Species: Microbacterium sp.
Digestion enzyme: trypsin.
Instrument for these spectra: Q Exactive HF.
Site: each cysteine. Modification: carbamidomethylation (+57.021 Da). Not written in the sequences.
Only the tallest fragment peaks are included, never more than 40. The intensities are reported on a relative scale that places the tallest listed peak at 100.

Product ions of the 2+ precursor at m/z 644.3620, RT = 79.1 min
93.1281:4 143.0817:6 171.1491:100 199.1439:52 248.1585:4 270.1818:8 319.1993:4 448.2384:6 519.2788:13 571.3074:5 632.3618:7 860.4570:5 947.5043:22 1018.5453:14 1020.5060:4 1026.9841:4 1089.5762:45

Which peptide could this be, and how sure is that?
{"VVAASDLLAEATK": 0.99}

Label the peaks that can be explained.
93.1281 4 n/a
143.0817 6 internal AA
171.1491 100 a2
199.1439 52 b2
248.1585 4 y2
270.1818 8 b3
319.1993 4 y3
448.2384 6 y4
519.2788 13 y5
571.3074 5 n/a
632.3618 7 y6
860.4570 5 y8
947.5043 22 y9
1018.5453 14 y10
1020.5060 4 n/a
1026.9841 4 n/a
1089.5762 45 y11